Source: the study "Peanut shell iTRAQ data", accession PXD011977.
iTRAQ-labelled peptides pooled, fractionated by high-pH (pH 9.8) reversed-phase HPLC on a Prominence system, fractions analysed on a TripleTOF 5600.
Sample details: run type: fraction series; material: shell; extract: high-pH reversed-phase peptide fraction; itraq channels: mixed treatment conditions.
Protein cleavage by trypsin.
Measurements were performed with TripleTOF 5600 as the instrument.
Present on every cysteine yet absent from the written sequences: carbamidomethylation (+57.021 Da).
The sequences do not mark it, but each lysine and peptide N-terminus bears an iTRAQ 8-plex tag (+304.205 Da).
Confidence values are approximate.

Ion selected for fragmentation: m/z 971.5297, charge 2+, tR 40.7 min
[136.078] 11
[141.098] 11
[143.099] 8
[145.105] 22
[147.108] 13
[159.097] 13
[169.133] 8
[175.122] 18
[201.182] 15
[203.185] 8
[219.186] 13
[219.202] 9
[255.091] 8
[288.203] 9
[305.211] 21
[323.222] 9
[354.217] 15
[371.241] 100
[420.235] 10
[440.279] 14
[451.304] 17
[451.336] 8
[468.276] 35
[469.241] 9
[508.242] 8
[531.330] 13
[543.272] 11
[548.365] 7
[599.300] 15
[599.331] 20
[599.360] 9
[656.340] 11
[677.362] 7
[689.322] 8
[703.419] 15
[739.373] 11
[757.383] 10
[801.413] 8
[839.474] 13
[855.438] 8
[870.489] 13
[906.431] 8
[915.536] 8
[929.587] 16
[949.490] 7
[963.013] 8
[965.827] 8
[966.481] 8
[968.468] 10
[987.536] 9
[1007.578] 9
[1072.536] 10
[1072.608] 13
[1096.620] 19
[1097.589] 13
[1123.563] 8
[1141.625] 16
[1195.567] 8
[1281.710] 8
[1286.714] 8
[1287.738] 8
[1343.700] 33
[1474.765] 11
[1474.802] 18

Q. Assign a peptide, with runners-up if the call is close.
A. YMGTITGISDLDPVR
Certainty: confident

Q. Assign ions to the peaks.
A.
136.078  Y immonium
175.122  y1
354.217  y3-NH3
371.241  y3
440.279  a1
468.276  b1
469.241  y4-NH3
599.360  y5
656.340  b3
739.373  b4-H2O
757.383  b4
801.413  y7
963.013  prec-NH3 2+
1141.625  b8
1286.714  y12
1343.700  b10
1474.765  y14

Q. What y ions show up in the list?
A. y1, y3, y5, y7, y12 and y14.